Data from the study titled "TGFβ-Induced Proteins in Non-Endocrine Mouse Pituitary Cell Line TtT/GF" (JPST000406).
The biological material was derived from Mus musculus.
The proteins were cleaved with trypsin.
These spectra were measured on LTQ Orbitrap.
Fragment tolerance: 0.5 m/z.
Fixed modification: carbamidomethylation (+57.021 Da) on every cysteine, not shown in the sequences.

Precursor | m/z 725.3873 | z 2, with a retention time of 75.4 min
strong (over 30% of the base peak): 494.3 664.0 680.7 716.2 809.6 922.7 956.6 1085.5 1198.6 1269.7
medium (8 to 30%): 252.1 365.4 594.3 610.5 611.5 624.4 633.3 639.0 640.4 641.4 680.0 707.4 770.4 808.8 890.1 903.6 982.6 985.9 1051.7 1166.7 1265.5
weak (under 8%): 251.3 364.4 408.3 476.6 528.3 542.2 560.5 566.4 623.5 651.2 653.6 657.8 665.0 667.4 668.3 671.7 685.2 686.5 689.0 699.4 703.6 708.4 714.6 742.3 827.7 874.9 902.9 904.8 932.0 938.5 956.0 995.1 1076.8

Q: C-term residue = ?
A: R = arginine.

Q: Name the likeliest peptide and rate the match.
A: ALVDELEWEIAR(+6.02)
Est. probability: 99%

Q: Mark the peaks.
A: 680.7 y5, 809.6 y6, 956.6 b8, 1198.6 b10, 1085.5 b9, 494.3 y4, 1269.7 b11, 922.7 y7, 716.2 parent-H2O++, 365.4 y3, 1166.7 y9, 633.3 y10++, 770.4 b7, 1051.7 y8, 641.4 b6, 1265.5 y10, 252.1 y2, 624.4 y10-H2O++ or b6-NH3, 528.3 b5, 623.5 b6-H2O, 938.5 b8-H2O

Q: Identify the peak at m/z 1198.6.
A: That peak, m/z 1198.6, is b10: the first 10 residues (ALVDELEWEI), charge 1+.